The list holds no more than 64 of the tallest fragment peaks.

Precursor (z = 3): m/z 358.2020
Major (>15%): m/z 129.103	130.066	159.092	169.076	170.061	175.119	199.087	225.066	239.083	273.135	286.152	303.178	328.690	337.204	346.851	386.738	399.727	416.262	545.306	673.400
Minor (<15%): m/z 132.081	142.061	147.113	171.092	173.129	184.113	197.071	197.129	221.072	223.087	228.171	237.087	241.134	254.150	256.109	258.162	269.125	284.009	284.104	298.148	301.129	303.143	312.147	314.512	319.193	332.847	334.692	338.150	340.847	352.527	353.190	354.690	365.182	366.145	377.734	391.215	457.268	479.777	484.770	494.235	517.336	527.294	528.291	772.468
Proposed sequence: NWVKELQR
Confidence: 0.99
Modified residues: none
Calculated monoisotopic mass: 1071.5825 Da
Intensity explained: 49%
Bond coverage: 7 of 7
Precursor neutral mass: 1071.584 Da
Residues the ladder does not order: none
Peaks accounted for:
y4	545.306
y3	416.262
y6^2+	386.738
y2	303.178
y5	673.400
y5^2+	337.204
a2	273.135
y1	175.119
W immonium	159.092
y5-17^2+	328.690
y2-17	286.152
y4-18	527.294
y6^3+	258.162
y6	772.468
b4	528.291
precursor-17^3+	352.527
internal VK	228.171
y6-18^2+	377.734
y7^2+	479.777
b2-17	284.104
b2	301.129

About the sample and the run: Species sampled: Homo sapiens. Proteins were subjected to digestion with trypsin. The technique used to fragment the peptides was HCD.